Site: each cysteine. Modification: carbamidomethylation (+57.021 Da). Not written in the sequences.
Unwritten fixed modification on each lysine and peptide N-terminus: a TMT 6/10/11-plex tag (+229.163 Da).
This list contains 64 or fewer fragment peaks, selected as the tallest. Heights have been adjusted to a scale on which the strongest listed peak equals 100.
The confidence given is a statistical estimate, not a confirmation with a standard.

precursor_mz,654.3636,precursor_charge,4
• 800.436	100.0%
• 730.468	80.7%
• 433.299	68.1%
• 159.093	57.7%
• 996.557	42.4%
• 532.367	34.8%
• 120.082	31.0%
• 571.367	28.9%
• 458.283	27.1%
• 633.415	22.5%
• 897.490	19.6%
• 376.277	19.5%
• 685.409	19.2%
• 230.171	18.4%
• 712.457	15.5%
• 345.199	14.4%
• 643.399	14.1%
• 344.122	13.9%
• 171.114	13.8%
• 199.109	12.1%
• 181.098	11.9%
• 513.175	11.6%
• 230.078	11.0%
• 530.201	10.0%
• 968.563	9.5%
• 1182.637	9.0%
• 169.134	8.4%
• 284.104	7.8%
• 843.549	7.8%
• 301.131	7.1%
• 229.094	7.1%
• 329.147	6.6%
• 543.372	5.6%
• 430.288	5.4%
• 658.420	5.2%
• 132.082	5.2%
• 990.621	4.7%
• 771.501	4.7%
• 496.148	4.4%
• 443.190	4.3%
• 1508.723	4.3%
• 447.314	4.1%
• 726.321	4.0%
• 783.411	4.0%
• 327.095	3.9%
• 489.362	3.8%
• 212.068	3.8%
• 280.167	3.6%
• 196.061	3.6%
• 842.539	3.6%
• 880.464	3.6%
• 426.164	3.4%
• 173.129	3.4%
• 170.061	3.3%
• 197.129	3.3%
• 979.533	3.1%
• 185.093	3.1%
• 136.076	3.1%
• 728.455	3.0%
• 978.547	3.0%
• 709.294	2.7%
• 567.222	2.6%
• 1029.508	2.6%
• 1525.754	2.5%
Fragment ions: 376.277 y1, 433.299 y2, 532.367 y3, 633.415 y4, 730.468 y5, 843.549 y6, 990.621 y7, 345.199 b1, 458.283 b2, 571.367 b3, 685.409 b4, 800.436 b5, 897.490 b6, 996.557 b7, 1182.637 b8, 1525.754 b11, 712.457 y5-H2O, 783.411 b5-NH3, 880.464 b6-NH3, 978.547 b7-H2O, 979.533 b7-NH3, 1508.723 b11-NH3, 430.288 a2, 543.372 a3, 968.563 a7, 169.134 internal-PV-CO, 171.114 internal-PT-CO, 181.098 internal-PT-H2O, 197.129 internal-PV, 199.109 internal-PT, 229.094 internal-NN, 230.078 internal-ND, 301.131 internal-WN, 329.147 internal-NDV, 344.122 internal-NND, 443.190 internal-NNDV, 530.201 internal-WNND, 726.321 internal-PVWNND, 120.082 imm(F), 159.093 imm(W), 230.171 tag ion
Best match: DLINDPVWNNDVFLPTVGK, probability 99%
Mods: only the fixed ones
Formula: C115[13C]8H190N26[15N]2O34
Calculated monoisotopic mass: 2613.4208 Da
Error: +1.7 ppm
Share of listed intensity explained: 88%
Backbone bonds with an ion: 16 of 18
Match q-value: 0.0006
Order not shown by the fragments: N9-D11

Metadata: The sample was obtained from Cupriavidus necator H16. Experimental condition: strain: H16; material: cells. Protease: trypsin. Spectrometer: Q Exactive. Multiply charged fragments may be listed at their singly charged m/z, since the data were charge-deconvoluted.